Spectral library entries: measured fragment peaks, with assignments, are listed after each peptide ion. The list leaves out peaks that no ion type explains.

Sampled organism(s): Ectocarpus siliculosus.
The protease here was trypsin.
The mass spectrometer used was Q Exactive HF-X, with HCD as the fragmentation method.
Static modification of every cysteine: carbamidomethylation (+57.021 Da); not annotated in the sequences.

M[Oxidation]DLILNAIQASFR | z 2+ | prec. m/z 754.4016
(120.081, 59)[Imm-F] (175.120, 16)[y1]
(199.181, 22)[LI-CO internal] (201.124, 15)[DL-CO internal]
(227.176, 16)[LI internal] (229.118, 12)[DL internal]
(242.150, 13)[IQ internal] (263.070, 54)[b2]
(312.156, 19)[b3-CH4SO] (348.159, 13)[a3]
(376.154, 100)[b3] (409.222, 8)[y3]
(461.244, 9)[a4] (480.257, 9)[y4]
(489.239, 18)[b4] (608.314, 15)[y5]
(721.404, 16)[y6] (792.441, 15)[y7]
(906.480, 49)[y8] (1019.564, 72)[y9]
(1132.648, 30)[y10]
Confidence in the match: near certain, 99%

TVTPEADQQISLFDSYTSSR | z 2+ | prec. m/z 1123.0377
(173.128, 25)[a2] (175.119, 9)[y1]
(199.108, 11)[TP internal] (201.123, 35)[b2]
(227.102, 22)[PE internal] (262.151, 7)[y2]
(298.139, 17)[PEA internal] (302.171, 15)[b3]
(328.149, 8)[TPE internal] (349.183, 12)[y3]
(399.184, 6)[TPEA internal] (413.166, 29)[PEAD internal]
(450.230, 18)[y4] (528.270, 4)[b5]
(541.224, 12)[PEADQ internal] (581.295, 4)[b6-H2O]
(599.306, 4)[b6] (613.296, 9)[y5]
(669.282, 22)[PEADQQ internal] (700.325, 39)[y6]
(714.325, 4)[b7] (815.352, 32)[y7]
(824.373, 4)[b8-H2O] (952.438, 6)[b9-H2O]
(962.420, 45)[y8] (963.942, 16)[y17-NH3++]
(970.444, 8)[b9] (972.453, 60)[y17++]
(1014.468, 7)[y18-NH3++] (1022.975, 16)[y18++]
(1065.525, 6)[b10-H2O] (1075.504, 26)[y9]
(1083.532, 6)[b10] (1114.527, 4)[precursor-NH3++]
(1144.523, 4)[y10-H2O] (1162.537, 100)[y10]
(1275.620, 47)[y11] (1386.652, 7)[y12-NH3]
(1403.678, 26)[y12] (1531.737, 20)[y13]
(1646.765, 23)[y14] (1717.798, 19)[y15]
(1846.852, 5)[y16] (1943.903, 24)[y17]
Confidence in the match: near certain, 99%

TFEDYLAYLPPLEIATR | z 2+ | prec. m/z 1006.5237
(175.119, 10)[y1] (221.129, 8)[a2]
(249.124, 8)[b2] (751.329, 5)[b6-H2O]
(822.365, 7)[b7-H2O] (840.380, 6)[b7]
(896.521, 100)[y8] (1009.605, 24)[y9]
(1172.667, 26)[y10] (1243.705, 24)[y11]
Confidence in the match: near certain, 99%

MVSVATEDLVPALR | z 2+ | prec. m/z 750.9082
(104.053, 25)[Imm-M] (175.120, 73)[y1]
(203.122, 100)[a2] (231.118, 60)[b2]
(258.144, 17)[SVA internal] (300.138, 54)[b3-H2O]
(318.148, 41)[b3] (456.295, 98)[y4]
(555.365, 22)[y5] (668.448, 26)[y6]
(783.475, 42)[y7] (912.521, 41)[y8]
(1013.567, 71)[y9] (1084.603, 80)[y10]
(1183.668, 18)[y11] (1270.702, 38)[y12]
Confidence in the match: near certain, 99%

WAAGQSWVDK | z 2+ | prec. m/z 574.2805
(84.045, 7)[Imm-Q-NH3] (84.081, 16)[Imm-K-NH3]
(101.071, 9)[Imm-Q] (129.103, 34)[y1-H2O]
(130.087, 12)[y1-NH3] (147.113, 23)[y1]
(159.092, 100)[Imm-W] (230.129, 51)[a2]
(258.124, 38)[b2] (262.141, 21)[y2]
(329.159, 6)[b3] (361.208, 14)[y3]
(547.293, 14)[y4] (565.279, 6)[precursor-H2O++]
(565.769, 11)[precursor-NH3++] (634.320, 13)[y5]
(819.400, 17)[y7] (890.437, 42)[y8]
(961.474, 25)[y9]
Confidence in the match: near certain, 99%